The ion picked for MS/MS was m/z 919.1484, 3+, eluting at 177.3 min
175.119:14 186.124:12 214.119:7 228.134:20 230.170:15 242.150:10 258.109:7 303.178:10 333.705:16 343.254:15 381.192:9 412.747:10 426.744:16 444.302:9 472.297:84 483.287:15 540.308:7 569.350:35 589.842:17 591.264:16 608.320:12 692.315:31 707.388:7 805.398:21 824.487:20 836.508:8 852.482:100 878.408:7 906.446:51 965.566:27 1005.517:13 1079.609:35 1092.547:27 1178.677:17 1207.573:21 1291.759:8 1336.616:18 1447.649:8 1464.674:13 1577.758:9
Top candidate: [TMT6plex]-LEPPWINVLQEDSVTLTC[Carbamidomethyl]QGAR
Match confidence: 99%
Bonds covered: 18 of 21
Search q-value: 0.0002
Protein: Low affinity immunoglobulin gamma Fc region receptor II-a (FCGR2A, P12318)
Protein's organism: Homo sapiens
Precursor neutral mass: 2754.423 Da
Peak labels:
- 175.119: y1
- 186.124: int(NV-CO)
- 214.119: int(NV)
- 228.134: int(IN)
- 230.170: cleaved tag
- 242.150: int(LQ)
- 258.109: int(QE)
- 303.178: y3
- 343.254: b1
- 381.192: int(PPW)
- 444.302: a2
- 472.297: b2
- 569.350: b3
- 591.264: y5
- 608.320: int(PPWIN)
- 692.315: y6
- 707.388: int(PPWINV)
- 805.398: y7
- 824.487: a5
- 852.482: b5
- 906.446: y8
- 965.566: b6
- 1005.517: y9
- 1079.609: b7
- 1092.547: y10
- 1178.677: b8
- 1207.573: y11
- 1291.759: b9
- 1336.616: y12
- 1447.649: y13-NH3
- 1464.674: y13
- 1577.758: y14

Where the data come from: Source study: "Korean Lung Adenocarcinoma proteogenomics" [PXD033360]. The sample derives from Homo sapiens. Experimental condition: material: lung tissue; clinical group: never-smoker lung adenocarcinoma without EGFR or ALK alteration; extract: tryptic peptides, high-pH reversed-phase fraction, global proteome; fraction: 1. Enzyme: trypsin. Instrument used: Q Exactive. Fragmentation used: HCD.